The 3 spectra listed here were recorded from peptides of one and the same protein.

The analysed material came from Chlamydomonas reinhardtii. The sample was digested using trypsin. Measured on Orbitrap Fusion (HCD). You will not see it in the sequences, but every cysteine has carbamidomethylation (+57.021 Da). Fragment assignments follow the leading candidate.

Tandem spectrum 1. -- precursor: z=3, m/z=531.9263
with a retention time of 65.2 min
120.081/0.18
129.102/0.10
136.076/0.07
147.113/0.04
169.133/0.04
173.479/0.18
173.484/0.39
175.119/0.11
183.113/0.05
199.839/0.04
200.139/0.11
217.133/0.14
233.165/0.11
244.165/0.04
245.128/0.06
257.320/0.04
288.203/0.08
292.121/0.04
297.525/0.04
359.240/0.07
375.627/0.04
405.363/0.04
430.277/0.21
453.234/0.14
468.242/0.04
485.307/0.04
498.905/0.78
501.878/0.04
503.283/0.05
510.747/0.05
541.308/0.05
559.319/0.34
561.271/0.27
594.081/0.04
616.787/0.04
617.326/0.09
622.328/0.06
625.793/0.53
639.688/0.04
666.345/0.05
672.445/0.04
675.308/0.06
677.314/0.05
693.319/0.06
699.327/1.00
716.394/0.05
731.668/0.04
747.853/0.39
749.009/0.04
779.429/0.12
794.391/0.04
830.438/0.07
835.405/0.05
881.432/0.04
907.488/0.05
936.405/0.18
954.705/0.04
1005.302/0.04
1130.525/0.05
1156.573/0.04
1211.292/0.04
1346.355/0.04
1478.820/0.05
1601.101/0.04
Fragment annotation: 699.327 y11++; 498.905 y12+++; 625.793 y10++; 747.853 y12++; 561.271 y9++; 120.081 Imm-F; 453.234 y7++; 175.119 y1; 510.747 y8++; 169.133 a2; 616.787 y10-H2O++
Proposed sequence: VPFETDLAETCRR (confidence 0.99)
Probable second peptide in the scan: KGNEYTAGDVEAALR/3 at m/z 531.93, with 288.203 y2; 359.240 y3; 430.277 y4; 559.319 y5; 693.319 b6; 830.438 y8; 936.405 b9

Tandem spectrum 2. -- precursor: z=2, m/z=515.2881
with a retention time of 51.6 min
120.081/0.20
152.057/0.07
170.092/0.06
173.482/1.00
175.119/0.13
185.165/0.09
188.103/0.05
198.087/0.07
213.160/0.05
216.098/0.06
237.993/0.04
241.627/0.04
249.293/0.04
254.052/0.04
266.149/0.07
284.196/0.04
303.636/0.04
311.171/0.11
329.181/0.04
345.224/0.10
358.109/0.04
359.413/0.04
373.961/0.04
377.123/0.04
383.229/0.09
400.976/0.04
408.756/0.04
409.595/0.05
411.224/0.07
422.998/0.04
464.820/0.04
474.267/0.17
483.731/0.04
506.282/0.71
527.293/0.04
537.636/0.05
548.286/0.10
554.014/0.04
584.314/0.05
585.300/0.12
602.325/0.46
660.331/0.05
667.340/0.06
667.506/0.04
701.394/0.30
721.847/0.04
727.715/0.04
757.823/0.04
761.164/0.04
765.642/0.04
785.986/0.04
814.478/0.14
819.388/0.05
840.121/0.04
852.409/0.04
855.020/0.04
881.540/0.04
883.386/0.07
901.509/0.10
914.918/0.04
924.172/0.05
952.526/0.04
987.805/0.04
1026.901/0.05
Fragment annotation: 506.282 precursor-H2O++; 602.325 y5; 701.394 y6; 474.267 y4; 814.478 y7; 175.119 y1; 585.300 y5-NH3; 311.171 b3-H2O; 345.224 y3; 901.509 y8; 185.165 int(LV-CO); 198.087 b2-H2O; 411.224 b4-NH3; 667.340 b6-H2O; 216.098 b2; 584.314 y5-H2O; 213.160 int(LV); 188.103 a2; 329.181 b3
Proposed sequence: QSLVQEAVR (confidence 0.99)

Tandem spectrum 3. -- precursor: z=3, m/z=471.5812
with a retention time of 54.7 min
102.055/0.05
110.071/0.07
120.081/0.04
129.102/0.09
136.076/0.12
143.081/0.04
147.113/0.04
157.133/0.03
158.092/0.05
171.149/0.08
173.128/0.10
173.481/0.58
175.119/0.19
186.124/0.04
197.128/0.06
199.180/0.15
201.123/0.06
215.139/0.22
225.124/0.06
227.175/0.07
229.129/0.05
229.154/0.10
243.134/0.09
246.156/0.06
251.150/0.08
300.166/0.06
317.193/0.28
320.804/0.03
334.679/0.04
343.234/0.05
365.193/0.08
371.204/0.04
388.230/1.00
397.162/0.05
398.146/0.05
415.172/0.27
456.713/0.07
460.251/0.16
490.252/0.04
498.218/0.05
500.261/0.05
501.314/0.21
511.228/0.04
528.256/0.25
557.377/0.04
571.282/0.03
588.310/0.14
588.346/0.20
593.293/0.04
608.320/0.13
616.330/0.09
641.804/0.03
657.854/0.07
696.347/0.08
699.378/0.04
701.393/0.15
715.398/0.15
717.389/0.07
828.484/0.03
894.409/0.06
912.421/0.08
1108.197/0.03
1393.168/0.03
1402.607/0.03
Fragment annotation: 388.230 y4; 317.193 y3; 415.172 b3; 528.256 b4; 501.314 y5; 588.346 y6; 175.119 y1; 136.076 Imm-Y; 173.128 int(SL-CO); 616.330 y12-H2O++; 696.347 b6; 912.421 b8; 365.193 int(NHL); 251.150 int(HL); 717.389 y7; 110.071 Imm-H; 456.713 b8++; 894.409 b8-H2O; 246.156 y2; 201.123 int(SL); 300.166 y3-NH3; 229.129 y2-NH3; 397.162 b3-H2O; 158.092 y1-NH3; 500.261 a4; 398.146 b3-NH3; 102.055 Imm-E; 511.228 b4-NH3; 143.081 int(AA); 371.204 y4-NH3; 699.378 y7-H2O
Proposed sequence: YNHLPAESLAAAR (confidence 0.99)

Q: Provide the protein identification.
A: NADP-dependent oxidoreductase domain-containing protein (CHLRE_10g461900v5, A0A2K3DBZ5).

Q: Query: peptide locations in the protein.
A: VPFETDLAETCRR (259-271), YNHLPAESLAAAR (291-303), QSLVQEAVR (316-324).

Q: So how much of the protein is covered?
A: Together they cover 35 out of 398 residues (9%).